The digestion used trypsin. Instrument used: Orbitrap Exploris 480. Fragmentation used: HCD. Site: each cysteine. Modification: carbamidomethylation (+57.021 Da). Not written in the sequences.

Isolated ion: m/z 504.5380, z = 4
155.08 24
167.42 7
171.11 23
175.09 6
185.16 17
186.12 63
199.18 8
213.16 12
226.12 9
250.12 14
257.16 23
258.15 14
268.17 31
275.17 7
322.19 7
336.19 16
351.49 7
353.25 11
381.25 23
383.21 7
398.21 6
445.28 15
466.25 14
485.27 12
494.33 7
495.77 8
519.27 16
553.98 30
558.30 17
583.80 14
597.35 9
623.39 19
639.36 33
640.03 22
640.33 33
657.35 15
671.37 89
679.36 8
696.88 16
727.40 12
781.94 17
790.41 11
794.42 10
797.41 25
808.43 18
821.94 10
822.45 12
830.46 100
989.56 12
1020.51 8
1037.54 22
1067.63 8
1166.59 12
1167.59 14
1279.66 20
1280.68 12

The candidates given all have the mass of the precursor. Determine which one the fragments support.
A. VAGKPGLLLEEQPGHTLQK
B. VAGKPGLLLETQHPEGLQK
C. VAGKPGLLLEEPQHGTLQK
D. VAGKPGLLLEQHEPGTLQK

B
Match counts for b and y ions: 14 for A, 18 for B, 14 for C and 15 for D.

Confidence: very strong
Annotated peaks:
| m/z | ion |
|---|---|
| 155.08 | internal PG |
| 171.11 | b2 |
| 186.12 | internal GK |
| 257.16 | y2-H2O |
| 258.15 | y2-NH3 |
| 268.17 | internal PGL |
| 275.17 | y2 |
| 336.19 | y6++ |
| 381.25 | internal PGLL |
| 445.28 | y4 |
| 494.33 | internal PGLLL |
| 519.27 | y9++ |
| 553.98 | y15+++ |
| 583.80 | y10++ |
| 623.39 | b7 |
| 639.36 | y18+++ |
| 640.33 | y11++ |
| 671.37 | y6 |
| 696.88 | y12++ |
| 781.94 | y14++ |
| 790.41 | y7-H2O |
| 808.43 | y7 |
| 821.94 | y15-NH3++ |
| 822.45 | y15-NH3++ M+1 |
| 830.46 | y15++ |
| 1020.51 | y9-NH3 |
| 1037.54 | y9 |
| 1166.59 | y10 |
| 1167.59 | y10 M+1 |
| 1279.66 | y11 |